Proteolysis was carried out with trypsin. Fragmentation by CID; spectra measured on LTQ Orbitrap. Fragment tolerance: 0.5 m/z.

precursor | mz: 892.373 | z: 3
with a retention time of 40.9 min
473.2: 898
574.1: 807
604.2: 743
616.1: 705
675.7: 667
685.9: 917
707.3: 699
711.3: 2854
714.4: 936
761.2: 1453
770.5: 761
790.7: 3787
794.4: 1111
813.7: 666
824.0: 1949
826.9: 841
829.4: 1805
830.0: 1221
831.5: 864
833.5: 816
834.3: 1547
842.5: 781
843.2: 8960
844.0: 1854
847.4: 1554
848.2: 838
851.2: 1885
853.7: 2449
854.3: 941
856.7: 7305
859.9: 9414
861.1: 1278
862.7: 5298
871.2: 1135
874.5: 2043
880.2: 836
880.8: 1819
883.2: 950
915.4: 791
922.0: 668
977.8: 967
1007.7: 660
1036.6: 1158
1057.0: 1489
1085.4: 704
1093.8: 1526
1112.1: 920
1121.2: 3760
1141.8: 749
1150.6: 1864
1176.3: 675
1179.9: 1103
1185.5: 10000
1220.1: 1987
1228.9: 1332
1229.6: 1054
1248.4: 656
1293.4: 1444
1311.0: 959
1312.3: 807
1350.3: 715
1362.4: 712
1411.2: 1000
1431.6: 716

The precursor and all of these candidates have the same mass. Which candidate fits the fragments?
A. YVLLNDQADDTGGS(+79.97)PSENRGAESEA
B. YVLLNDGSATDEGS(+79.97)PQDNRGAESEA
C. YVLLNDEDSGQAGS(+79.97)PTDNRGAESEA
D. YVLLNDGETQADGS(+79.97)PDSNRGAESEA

Pick A, YVLLNDQADDTGGS(+79.97)PSENRGAESEA. b and y ions that find a matching peak: 17 for A, 11 for B, 15 for C and 10 for D.

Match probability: 90%
Runners-up: YVLLNDQADDTGGSPS(+79.97)ENRGAESEA, 5%
Matched peaks, assuming the first:
  685.9 y13^2
  714.4 y14^2
  829.4 b7-NH3
  833.5 y8
  859.9 precursor-H3PO4^3
  880.2 y17^2
  915.4 y18^2
  922.0 b17^2
  1036.6 b20-H3PO4^2 or y20^2
  1057.0 b19^2
  1093.8 y21^2
  1112.1 b21-H2O^2
  1121.2 b21^2
  1150.6 y22^2
  1185.5 b22^2
  1220.1 b23-H2O^2
  1228.9 b23^2
  1293.4 b24^2
  1362.4 b13
  1431.6 b14-H3PO4